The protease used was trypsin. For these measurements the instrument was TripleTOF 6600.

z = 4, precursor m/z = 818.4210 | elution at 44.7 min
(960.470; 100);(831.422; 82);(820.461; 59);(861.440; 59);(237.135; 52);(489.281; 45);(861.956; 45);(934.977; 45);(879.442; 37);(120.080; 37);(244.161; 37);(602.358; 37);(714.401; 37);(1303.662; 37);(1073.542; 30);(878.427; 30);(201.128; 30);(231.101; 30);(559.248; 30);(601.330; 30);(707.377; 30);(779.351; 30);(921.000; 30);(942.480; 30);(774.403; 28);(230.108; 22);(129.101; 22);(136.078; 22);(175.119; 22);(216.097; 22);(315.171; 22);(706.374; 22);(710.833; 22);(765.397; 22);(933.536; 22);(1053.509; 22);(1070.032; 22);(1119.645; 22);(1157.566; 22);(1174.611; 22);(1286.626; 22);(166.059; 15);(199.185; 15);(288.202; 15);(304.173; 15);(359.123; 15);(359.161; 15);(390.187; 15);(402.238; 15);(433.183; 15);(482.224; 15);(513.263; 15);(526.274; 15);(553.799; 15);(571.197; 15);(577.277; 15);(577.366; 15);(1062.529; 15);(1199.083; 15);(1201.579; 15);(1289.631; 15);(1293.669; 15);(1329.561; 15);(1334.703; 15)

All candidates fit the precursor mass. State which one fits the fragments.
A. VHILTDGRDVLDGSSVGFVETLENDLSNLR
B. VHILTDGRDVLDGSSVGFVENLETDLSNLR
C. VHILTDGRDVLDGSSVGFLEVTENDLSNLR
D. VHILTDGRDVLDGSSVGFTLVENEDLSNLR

Candidate A.

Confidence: 99%
Annotated peaks:
y1 +R 175.119
y2 +L 288.202
y3 +N 402.238
y4 +S 489.281
y5 +L 602.358
y7 +ND 831.422
y8 +E 960.470
y9 +L 1073.542
y10 +T 1174.611
y11 +E 1303.662
b2 +VH 237.135
b10^2 553.799
b12 +LD 1334.703
b17^2 861.440
b18^2 +F 934.977
y8-H2O 942.480
y10-NH3 1157.566
y11-NH3 1286.626
b11-H2O^2 601.330
b15-H2O^2 774.403
immonium F 120.080